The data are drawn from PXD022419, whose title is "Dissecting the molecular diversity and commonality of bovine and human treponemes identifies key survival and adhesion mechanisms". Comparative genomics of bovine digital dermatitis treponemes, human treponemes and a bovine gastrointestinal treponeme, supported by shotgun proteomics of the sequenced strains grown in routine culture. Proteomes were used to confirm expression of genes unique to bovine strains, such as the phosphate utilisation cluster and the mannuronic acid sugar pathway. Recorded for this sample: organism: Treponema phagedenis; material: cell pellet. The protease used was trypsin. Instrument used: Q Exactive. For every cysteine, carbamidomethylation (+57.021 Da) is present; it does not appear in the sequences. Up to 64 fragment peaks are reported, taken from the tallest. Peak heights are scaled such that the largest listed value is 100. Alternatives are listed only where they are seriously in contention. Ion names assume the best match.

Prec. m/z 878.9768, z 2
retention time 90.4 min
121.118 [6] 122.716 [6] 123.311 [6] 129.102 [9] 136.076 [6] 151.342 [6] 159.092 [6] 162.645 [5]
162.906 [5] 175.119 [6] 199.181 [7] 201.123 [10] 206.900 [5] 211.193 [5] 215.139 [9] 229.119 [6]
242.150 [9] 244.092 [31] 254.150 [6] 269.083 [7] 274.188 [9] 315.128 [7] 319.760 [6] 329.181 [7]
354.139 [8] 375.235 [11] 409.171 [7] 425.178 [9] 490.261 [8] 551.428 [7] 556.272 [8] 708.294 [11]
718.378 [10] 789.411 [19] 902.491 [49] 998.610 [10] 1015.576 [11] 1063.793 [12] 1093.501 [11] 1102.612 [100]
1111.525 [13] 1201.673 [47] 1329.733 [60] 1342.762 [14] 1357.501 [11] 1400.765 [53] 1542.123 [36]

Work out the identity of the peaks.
{"175.119": "y1 +R", "375.235": "y3 +IS", "490.261": "y4 +D", "718.378": "y6 +EV", "789.411": "y7 +A", "902.491": "y8 +I", "1015.576": "y9 +I", "1102.612": "y10 +S", "1201.673": "y11 +V", "1329.733": "y13 +GA", "1400.765": "y14 +A", "244.092": "b3 +AGD", "556.272": "b7", "201.123": "internal-SI", "229.119": "internal-DI", "242.150": "internal-IAG"}

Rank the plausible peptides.
#1 AGDIAGAVSIIAEVDISR (prob. 99%)